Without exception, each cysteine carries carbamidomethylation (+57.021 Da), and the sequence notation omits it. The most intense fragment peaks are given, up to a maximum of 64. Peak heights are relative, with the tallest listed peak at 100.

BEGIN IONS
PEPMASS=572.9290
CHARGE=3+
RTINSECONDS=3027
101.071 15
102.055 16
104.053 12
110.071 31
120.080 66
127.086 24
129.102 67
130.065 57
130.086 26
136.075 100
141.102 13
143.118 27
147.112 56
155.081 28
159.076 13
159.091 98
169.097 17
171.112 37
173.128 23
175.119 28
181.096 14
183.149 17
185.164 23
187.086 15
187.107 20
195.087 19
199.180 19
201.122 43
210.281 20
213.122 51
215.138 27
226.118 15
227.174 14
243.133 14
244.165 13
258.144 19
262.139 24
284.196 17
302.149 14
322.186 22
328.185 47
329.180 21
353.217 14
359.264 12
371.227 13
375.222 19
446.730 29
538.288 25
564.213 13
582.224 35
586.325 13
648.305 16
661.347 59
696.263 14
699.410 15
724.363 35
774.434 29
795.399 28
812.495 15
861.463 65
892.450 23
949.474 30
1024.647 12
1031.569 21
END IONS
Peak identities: 147.112 -> y1 | 262.139 -> y2 | 375.222 -> y3 | 538.288 -> y4 | 724.363 -> y5 | 795.399 -> y6 | 892.450 -> y7 | 446.730 -> y7^2+ | 949.474 -> y8 | 195.087 -> b2 | 582.224 -> b6 | 129.102 -> y1-H2O | 130.086 -> y1-NH3 | 564.213 -> b6-H2O | 226.118 -> internal-GPA | 110.071 -> immonium H | 136.075 -> immonium Y | 159.091 -> immonium W
Best hit: GHDNTGWGPAWYLDK (firm, 99%)
Mass error: -2.4 ppm; Matched intensity: 38%; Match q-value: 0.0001; Precursor neutral mass: 1715.765 Da; Peptide ends: one end was not made by the enzyme; Order taken from the database: G1-H2, D3-G6

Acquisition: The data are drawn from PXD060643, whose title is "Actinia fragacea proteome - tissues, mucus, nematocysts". Sampled organism(s): Actinia fragacea. Digested with trypsin. How were the spectra acquired? On Q Exactive HF, using HCD.